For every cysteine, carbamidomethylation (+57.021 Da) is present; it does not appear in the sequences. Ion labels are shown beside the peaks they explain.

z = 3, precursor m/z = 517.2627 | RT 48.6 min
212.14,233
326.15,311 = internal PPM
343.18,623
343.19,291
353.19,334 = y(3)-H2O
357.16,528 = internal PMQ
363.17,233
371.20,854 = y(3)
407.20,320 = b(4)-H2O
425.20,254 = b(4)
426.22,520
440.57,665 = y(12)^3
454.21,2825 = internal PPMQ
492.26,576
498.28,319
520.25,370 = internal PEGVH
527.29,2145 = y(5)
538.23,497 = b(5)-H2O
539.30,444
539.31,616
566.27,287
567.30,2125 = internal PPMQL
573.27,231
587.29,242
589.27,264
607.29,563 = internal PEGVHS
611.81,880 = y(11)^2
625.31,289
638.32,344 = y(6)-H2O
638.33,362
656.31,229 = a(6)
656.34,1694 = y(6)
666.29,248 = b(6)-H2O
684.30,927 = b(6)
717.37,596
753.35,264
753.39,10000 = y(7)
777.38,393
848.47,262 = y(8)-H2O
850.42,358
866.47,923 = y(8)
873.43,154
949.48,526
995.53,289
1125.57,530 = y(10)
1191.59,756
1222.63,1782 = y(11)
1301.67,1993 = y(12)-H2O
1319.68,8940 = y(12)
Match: ETPPMQLPEGVHSK - very strong, 99%
Calculated monoisotopic mass: 1548.7606 Da
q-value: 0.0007
Order not shown by the fragments: E1-T2, M5-Q6, G10-V11, H12-K14

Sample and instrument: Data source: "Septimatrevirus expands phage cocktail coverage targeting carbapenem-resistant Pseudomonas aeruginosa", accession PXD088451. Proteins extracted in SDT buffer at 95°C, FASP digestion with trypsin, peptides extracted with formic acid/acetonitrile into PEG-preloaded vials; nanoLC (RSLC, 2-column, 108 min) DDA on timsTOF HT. The proteins had been digested by trypsin. Acquisition instrument: timsTOF HT.